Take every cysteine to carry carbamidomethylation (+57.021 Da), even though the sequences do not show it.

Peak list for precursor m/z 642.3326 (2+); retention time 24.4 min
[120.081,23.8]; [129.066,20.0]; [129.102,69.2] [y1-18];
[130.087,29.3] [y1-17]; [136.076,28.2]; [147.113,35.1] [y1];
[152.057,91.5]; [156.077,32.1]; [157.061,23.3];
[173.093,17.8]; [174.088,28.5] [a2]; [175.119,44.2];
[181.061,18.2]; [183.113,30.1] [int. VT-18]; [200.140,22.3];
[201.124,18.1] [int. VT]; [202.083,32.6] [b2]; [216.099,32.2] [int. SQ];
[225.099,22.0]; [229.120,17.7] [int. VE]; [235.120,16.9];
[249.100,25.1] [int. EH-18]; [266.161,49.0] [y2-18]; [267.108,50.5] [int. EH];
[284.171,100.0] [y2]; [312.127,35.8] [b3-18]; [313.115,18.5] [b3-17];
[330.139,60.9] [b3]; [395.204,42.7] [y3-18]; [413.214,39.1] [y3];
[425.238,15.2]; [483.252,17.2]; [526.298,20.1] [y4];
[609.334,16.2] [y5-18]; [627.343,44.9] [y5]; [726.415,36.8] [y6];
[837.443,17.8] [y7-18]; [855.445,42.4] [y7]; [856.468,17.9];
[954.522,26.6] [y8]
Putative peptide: NSQVEVTIEHK 99%
Backbone bonds with an ion: 9 of 10; Peptide ends: one end was not made by the enzyme; Residues the ladder does not order: N1-S2

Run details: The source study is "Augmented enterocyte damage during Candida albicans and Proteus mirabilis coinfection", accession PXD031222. Organisms in this study: Candida albicans and Proteus mirabilis HI4320. The digestion used trypsin. Run on Q Exactive HF.